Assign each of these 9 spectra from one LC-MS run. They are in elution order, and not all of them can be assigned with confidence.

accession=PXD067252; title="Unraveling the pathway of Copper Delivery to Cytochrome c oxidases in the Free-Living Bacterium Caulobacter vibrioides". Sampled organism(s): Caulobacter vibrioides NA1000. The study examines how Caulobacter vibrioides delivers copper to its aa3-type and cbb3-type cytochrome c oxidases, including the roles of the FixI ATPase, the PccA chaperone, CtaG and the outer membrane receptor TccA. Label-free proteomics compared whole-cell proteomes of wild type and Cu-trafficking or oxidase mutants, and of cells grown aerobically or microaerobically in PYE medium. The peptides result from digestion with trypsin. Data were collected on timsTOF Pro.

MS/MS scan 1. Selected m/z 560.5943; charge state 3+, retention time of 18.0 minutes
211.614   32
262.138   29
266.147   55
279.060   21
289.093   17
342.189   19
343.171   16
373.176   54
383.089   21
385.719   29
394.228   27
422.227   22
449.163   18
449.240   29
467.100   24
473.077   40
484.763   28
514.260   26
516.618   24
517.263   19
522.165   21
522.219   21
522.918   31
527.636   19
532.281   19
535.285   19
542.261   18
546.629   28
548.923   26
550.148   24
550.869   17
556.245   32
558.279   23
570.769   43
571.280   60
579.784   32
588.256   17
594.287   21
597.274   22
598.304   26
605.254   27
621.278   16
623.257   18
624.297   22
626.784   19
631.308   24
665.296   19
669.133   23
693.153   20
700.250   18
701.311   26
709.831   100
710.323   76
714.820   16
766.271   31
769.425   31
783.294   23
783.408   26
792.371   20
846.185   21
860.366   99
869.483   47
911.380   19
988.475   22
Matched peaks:
262.14 y2 +KD
522.22 y4 +ME
623.26 y5 +T
783.29 y6 +C[Carbamidomethyl]
422.23 b3 +RHQ
211.61 b3++
769.43 b6 +HPL
449.24 b7++ +Q
579.78 b9++ +C[Carbamidomethyl]T
709.83 b11++ +ME
373.18 y3-H2O
605.25 y5-H2O
766.27 y6-NH3
621.28 y10-NH3++
542.26 b4-NH3
570.77 b9-H2O++
571.28 b9-NH3++
701.31 b11-NH3++
394.23 a3
522.17 int C[Carbamidomethyl]TME
Assignment: RHQHPLQC[Carbamidomethyl]TMEKD
Match probability: 90%
Bonds covered: 6 of 12 | Neutral mass: 1678.761 Da

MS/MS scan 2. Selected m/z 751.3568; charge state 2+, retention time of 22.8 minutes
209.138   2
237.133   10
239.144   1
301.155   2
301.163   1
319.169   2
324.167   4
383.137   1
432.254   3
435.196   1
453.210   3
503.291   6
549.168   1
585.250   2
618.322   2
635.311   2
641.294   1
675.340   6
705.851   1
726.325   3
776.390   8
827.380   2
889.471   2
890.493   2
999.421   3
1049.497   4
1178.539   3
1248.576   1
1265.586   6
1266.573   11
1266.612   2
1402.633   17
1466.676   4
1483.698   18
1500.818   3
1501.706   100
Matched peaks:
319.17 y3 +GSR
432.25 y4 +L
503.29 y5 +A
618.32 y6 +D
675.34 y7 +G
776.39 y8 +T
889.47 y9 +L
1049.50 y10 +C[Carbamidomethyl]
1178.54 y11 +E
1265.59 y12 +S
1402.63 y13 +H
237.13 b2 +VH
324.17 b3 +S
453.21 b4 +E
726.33 b6 +C[Carbamidomethyl]L
827.38 b7 +T
999.42 b9 +GD
301.16 y3-H2O
1248.58 y12-NH3
435.20 b4-H2O
209.14 a2
1501.71 prec
Assignment: VHSEC[Carbamidomethyl]LTGDALGSR
Match probability: 99%
Bonds covered: 11 of 13 | Neutral mass: 1500.699 Da

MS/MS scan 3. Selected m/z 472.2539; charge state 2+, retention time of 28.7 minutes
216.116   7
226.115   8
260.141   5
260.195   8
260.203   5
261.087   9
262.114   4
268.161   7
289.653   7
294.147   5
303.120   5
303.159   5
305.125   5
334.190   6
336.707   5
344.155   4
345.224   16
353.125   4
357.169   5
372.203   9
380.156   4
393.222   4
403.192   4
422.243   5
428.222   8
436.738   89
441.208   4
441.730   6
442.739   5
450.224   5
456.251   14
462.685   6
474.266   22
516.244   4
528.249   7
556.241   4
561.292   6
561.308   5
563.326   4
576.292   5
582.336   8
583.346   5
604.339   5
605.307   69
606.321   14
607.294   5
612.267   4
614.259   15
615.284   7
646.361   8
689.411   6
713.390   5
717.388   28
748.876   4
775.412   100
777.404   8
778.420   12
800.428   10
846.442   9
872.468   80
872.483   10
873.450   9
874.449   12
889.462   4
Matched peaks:
345.22 y3 +AVR
474.27 y4 +E
605.31 y5 +M
303.16 y5++
775.41 y7 +GI
872.47 y8 +P
436.74 y8++
226.12 b3 +APG
456.25 y4-H2O
294.15 y5-H2O++
428.22 y8-NH3++
528.25 int PGIME
Assignment: APGIMEAVR
Match probability: 99%
Bonds covered: 6 of 8 | Neutral mass: 942.493 Da

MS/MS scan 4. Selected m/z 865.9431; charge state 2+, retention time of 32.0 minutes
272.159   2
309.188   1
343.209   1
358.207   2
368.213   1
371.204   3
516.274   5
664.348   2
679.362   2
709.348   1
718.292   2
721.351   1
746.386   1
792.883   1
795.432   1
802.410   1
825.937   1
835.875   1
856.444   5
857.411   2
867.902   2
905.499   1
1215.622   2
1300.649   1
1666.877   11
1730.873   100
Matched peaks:
358.21 y3 +PNK
516.27 y5 +GT
371.20 b3 +RVD
1215.62 b10
792.88 b14++
343.21 a3
857.41 prec-NH3++
1730.87 prec
Assignment: RVDNLM[Oxidation]IELDGTPNK
Match probability: 90%
Bonds covered: 4 of 14 | Neutral mass: 1729.872 Da

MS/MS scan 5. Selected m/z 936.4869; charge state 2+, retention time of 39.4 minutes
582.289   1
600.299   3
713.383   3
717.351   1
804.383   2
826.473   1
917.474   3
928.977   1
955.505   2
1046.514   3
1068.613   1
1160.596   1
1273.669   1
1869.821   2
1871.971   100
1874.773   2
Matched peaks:
717.35 y6
804.38 y7 +S
917.47 y8 +I
1046.51 y9 +E
600.30 b5
713.38 b6 +L
826.47 b7 +L
955.51 b8 +E
1068.61 b9 +I
582.29 b5-H2O
1871.97 prec
Assignment: DKDQILLEISNDAIER
Match probability: 90%
Bonds covered: 6 of 15 | Neutral mass: 1870.959 Da

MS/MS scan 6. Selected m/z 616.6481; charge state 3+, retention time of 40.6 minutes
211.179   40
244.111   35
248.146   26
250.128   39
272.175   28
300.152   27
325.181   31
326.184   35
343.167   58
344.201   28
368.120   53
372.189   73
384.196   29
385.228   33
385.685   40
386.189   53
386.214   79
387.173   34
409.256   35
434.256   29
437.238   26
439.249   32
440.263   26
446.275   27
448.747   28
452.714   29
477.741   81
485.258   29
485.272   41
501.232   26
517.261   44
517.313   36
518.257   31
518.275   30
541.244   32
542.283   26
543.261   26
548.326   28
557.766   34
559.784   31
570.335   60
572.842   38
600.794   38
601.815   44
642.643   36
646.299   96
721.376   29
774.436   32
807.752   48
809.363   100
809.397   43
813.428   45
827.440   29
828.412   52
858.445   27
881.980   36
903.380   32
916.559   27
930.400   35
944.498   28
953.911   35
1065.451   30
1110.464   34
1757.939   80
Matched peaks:
386.21 y4
517.26 y5 +M
646.30 y6 +E
809.36 y7 +Y
372.19 b4
485.27 b5 +I
827.44 b9
Assignment: GSQVIDGVAIVYEMPGGR
Match probability: 90%
Bonds covered: 7 of 17 | Neutral mass: 1846.922 Da

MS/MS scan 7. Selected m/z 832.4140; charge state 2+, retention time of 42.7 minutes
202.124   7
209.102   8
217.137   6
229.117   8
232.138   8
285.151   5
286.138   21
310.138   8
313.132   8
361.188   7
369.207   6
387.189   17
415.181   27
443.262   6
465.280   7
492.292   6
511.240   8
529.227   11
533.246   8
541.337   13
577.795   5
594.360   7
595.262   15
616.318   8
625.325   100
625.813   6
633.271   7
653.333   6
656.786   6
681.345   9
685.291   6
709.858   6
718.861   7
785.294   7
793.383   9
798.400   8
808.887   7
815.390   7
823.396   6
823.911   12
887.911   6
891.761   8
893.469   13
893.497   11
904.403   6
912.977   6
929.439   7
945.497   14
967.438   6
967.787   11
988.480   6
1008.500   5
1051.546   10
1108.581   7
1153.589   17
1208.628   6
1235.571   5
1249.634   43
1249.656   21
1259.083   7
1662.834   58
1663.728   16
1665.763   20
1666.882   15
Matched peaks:
893.47 y7
1051.55 y9 +GT
1249.63 y11 +PT
625.33 y11++
229.12 b2 +DL
286.14 b3 +G
415.18 b4 +E
616.32 y11-H2O++
387.19 a4
823.40 prec-H2O++
Assignment: DLGEPTGTFEELISR
Match probability: 90%
Bonds covered: 5 of 14 | Neutral mass: 1662.813 Da

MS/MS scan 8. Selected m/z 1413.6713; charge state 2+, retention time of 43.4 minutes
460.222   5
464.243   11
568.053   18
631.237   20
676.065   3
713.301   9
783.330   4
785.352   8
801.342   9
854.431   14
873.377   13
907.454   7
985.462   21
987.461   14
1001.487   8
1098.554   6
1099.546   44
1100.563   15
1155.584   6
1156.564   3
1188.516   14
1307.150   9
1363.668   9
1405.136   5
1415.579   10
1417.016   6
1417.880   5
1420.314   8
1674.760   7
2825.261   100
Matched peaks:
464.24 y4
1188.52 y12
801.34 b8
985.46 b10 +AL
1098.55 b11 +I
1155.58 b12 +G
783.33 b8-H2O
1405.14 prec-NH3++
Assignment: VMSPEDAAALIGPGETVGMSGFTGSGYPK
Match probability: 60%
Close rivals: something else (40%)
Neutral mass: 2825.328 Da

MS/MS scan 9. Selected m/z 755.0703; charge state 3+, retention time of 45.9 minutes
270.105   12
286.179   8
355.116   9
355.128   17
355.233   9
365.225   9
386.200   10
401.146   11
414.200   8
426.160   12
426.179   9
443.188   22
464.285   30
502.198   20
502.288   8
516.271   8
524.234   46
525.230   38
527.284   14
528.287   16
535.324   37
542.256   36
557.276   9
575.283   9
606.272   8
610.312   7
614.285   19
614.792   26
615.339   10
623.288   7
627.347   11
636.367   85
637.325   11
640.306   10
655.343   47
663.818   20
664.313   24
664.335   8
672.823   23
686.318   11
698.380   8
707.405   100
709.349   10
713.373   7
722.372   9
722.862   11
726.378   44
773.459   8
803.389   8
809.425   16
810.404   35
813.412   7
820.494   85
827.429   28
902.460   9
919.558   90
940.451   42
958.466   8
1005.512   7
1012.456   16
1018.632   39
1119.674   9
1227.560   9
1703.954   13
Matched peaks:
365.23 y3 +FAK
464.29 y4 +V
535.32 y5 +A
636.37 y6 +T
707.41 y7 +A
820.49 y8 +L
919.56 y9 +V
1018.63 y10 +V
1119.67 y11 +T
443.19 b5
542.26 b6 +V
655.34 b7 +L
726.38 b8 +A
827.43 b9 +T
958.47 b10 +M
1703.95 y17-H2O
355.13 b4-NH3
426.16 b5-NH3
525.23 b6-NH3
637.33 b7-H2O
709.35 b8-NH3
809.43 b9-H2O
810.40 b9-NH3
940.45 b10-H2O
1227.56 b13-H2O
627.35 a7
698.38 a8
286.18 int LAT
355.23 int AVLA
Assignment: QADGAVLATMGETVVLATAVFAK
Match probability: 99%
Bonds covered: 15 of 22 | Neutral mass: 2262.189 Da